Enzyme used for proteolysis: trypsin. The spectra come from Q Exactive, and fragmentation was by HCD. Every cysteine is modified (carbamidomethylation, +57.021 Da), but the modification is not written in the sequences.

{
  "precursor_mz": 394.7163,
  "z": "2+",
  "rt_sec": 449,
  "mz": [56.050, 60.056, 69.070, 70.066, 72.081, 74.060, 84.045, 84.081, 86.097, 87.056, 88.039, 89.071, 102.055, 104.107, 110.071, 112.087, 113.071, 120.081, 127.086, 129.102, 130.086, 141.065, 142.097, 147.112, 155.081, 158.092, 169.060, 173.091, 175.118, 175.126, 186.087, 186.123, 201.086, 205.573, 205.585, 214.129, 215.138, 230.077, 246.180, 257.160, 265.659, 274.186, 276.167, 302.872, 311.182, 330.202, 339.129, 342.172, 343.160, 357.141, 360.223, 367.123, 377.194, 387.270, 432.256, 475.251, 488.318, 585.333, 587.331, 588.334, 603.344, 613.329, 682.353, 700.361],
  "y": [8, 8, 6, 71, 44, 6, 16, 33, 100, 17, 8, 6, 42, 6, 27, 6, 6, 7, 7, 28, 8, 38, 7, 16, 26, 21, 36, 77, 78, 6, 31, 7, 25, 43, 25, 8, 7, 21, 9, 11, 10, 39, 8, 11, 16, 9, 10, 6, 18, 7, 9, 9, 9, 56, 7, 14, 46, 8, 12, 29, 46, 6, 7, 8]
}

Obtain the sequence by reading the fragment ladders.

The precursor m/z of 394.7163 at charge 2+ translates to a neutral mass of 787.418 Da.

y ladder, read from the C-terminal end, beginning with water plus a proton (19.018):
y1 175.118: +156.100 = R
y2 274.186: +99.068 = V
y3 387.270: +113.084 = L/I
y4 488.318: +101.048 = T
y5 603.344: +115.026 = D
Between the last y ion and the whole peptide (MH+): 185.08 = possibly A + N, or G + Q

These steps get as far as {185.08}DTLVR, leaving the gaps open. Each L may be isoleucine.

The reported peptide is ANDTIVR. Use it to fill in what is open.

185.08 = AN (calculated 185.080)
Its calculated mass is 787.419 Da, and the precursor gives 787.418.

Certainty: 0.99
Peak identities:
mz,ion
175.118,y1
274.186,y2
387.270,y3
488.318,y4
603.344,y5
186.087,b2
257.160,y2-NH3
585.333,y5-H2O
700.361,y6-NH3
169.060,b2-NH3
158.092,a2
72.081,imm V
74.060,imm T
86.097,imm L/I
87.056,imm N
88.039,imm D
112.087,imm R-NH3